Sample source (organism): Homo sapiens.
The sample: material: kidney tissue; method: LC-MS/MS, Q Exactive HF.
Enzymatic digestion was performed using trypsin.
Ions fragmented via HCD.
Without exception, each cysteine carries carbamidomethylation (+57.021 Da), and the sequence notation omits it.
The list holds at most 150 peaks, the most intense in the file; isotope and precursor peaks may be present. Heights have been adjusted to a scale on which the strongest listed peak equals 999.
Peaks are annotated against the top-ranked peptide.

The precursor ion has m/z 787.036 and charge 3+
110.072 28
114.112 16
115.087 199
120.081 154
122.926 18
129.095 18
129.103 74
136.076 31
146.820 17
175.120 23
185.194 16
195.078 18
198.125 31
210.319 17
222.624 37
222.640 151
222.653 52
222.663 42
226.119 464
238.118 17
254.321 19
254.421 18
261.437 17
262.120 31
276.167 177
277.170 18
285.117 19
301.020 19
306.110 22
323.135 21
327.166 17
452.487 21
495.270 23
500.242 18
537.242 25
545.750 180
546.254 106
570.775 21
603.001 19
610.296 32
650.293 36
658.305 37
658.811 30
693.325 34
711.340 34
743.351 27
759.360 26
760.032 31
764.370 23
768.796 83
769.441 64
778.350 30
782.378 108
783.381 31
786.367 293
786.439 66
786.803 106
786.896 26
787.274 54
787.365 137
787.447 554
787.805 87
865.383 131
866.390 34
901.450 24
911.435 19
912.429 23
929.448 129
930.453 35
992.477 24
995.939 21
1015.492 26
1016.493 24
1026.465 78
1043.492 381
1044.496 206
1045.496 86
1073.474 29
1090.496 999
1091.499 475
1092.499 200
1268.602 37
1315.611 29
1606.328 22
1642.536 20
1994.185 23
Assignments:
175.12: y1
276.17: y2
650.29: y5
778.35: y6
865.38: y7
1090.50: y9
545.75: y9^2+
1315.61: y11
658.31: y11^2+
610.30: b6
711.34: b7
782.38: b8
929.45: b9
1043.49: b10
570.78: b11^2+
1268.60: b12
1073.47: y9-NH3
537.24: y9-NH3^2+
693.33: b7-H2O
764.37: b8-H2O
911.44: b9-H2O
912.43: b9-NH3
1026.47: b10-NH3
901.45: a9
1015.49: a10
198.13: int. PQ-CO
226.12: int. PQ
262.12: int. FN
110.07: H immonium
120.08: F immonium
277.17: y2 iso1
546.25: y9^2+ iso1
658.81: y11^2+ iso1
783.38: b8 iso1
866.39: y7 iso1
930.45: b9 iso1
1016.49: a10 iso1
1044.50: b10 iso1
1045.50: b10 iso2
1091.50: y9 iso1
1092.50: y9 iso2
Sequence: ASLNHSTAFNPQPQSQMQDTR at M+1 - highly likely, 90%
Modified residues: none
Molecular formula: C97H152N32O35S
Share of listed intensity explained: 64%
Bonds covered: 12 of 20
From protein: Runt-related transcription factor 1 (RUNX1, Q01196)
Protein's organism: Homo sapiens